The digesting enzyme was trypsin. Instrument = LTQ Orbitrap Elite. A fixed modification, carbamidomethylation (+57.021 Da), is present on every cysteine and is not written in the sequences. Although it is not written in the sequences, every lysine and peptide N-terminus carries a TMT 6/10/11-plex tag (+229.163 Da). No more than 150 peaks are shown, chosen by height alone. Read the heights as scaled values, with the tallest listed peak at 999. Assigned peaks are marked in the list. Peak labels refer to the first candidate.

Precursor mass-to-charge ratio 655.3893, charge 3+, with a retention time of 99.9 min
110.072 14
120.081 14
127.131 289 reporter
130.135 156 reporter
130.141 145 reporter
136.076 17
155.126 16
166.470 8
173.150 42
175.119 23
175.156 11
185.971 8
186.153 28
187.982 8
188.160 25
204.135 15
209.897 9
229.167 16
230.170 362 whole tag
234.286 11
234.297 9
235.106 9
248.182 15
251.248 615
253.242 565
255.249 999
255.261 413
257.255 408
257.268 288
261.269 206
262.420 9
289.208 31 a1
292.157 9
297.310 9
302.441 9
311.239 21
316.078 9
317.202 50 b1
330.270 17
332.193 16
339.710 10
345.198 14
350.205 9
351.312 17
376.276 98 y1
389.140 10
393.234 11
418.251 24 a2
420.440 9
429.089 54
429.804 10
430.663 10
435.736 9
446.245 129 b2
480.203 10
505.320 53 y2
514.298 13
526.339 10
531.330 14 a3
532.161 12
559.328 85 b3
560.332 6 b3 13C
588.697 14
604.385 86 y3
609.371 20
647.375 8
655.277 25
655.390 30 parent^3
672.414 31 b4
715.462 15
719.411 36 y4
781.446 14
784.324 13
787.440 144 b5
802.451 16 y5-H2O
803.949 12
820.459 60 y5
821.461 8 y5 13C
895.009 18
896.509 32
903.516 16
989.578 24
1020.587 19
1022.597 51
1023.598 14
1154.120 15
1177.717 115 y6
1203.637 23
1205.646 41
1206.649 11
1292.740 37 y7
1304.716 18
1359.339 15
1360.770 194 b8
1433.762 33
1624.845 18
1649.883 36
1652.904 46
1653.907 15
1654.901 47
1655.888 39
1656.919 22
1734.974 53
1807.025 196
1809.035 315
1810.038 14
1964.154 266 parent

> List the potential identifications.
SELLDKTDVEK
Probability: 99%
Also possible: none